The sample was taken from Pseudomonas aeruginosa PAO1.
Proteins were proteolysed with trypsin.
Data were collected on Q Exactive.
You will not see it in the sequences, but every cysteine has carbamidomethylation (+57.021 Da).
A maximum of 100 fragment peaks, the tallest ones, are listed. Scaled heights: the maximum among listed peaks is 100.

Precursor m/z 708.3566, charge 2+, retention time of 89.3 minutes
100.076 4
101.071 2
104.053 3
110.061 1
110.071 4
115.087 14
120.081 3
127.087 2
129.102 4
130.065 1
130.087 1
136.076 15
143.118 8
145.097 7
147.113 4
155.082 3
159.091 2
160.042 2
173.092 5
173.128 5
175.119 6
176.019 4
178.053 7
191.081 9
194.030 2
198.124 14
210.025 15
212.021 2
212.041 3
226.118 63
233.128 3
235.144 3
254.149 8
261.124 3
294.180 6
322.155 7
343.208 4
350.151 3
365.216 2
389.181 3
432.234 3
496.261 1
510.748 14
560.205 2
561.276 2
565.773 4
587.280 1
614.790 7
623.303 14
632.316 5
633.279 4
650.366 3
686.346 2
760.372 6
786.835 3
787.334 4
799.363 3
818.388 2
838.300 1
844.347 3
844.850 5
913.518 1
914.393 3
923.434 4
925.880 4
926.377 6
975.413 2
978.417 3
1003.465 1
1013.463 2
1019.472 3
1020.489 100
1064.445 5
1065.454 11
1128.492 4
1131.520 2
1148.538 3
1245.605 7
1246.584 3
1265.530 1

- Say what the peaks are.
  175.119 (y1 +R), 432.234 (y3 +AW), 561.276 (y4 +E), 632.316 (y5 +A), 760.372 (y6 +Q), 923.434 (y7 +Y), 1020.489 (y8 +P), 510.748 (y8^2), 1148.538 (y9 +Q), 1245.605 (y10 +P), 623.303 (y10^2), 1003.465 (y8-17), 1131.520 (y9-17), 565.773 (y9-18^2), 614.790 (y10-17^2), 143.118 (a2), 389.181 (QPY internal), 101.071 (immonium Q), 136.076 (immonium Y), 159.091 (immonium W)

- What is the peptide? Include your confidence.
  GIPQPYQAEAWR [near certain]

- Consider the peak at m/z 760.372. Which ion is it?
  The ion observed at m/z 760.372 is y6. It represents the last 6 residues (QAEAWR), charge 1+.

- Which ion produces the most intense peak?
  The peak at m/z 1020.489 is y8: the last 8 residues (PYQAEAWR), charge 1+.